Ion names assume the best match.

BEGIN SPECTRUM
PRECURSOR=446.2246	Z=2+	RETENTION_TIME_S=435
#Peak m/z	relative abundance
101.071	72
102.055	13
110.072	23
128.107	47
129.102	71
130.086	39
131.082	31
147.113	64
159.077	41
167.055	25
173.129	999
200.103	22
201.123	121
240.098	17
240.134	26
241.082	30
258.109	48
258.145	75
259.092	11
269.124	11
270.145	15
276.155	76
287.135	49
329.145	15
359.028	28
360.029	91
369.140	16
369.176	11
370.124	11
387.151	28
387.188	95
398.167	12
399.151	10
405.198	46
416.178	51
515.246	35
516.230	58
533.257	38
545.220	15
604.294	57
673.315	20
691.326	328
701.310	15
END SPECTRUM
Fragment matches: 147.113 y1 +K; 276.155 y2 +E; 405.198 y3 +E; 533.257 y4 +Q; 604.294 y5 +A; 691.326 y6 +S; 201.123 b2 +SL; 129.102 y1-H2O; 130.086 y1-NH3; 258.145 y2-H2O; 387.188 y3-H2O; 515.246 y4-H2O; 516.230 y4-NH3; 673.315 y6-H2O; 270.145 b3-H2O; 173.129 a2; 131.082 int(SA-CO); 159.077 int(SA); 200.103 int(AQ); 240.098 int(QE-H2O); 241.082 int(EE-H2O); 258.109 int(QE); 259.092 int(EE); 269.124 int(SAQ-H2O); 287.135 int(SAQ); 329.145 int(AQE); 369.140 int(QEE-H2O); 387.151 int(QEE); 416.178 int(SAQE); 101.071 immonium Q; 102.055 immonium E
Interpretation: SLSAQEEK
Posterior probability: 99%
Monoisotopic mass: 890.4345 Da
Mass error: +0.1 ppm
Cleavages seen: 6 of 7
Organism: Mus musculus
Order taken from the database: S1-L2

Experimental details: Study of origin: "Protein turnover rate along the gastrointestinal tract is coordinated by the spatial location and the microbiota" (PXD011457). The biological material was derived from Mus musculus. Digestion protease: trypsin. Tandem mass spectra were obtained by HCD.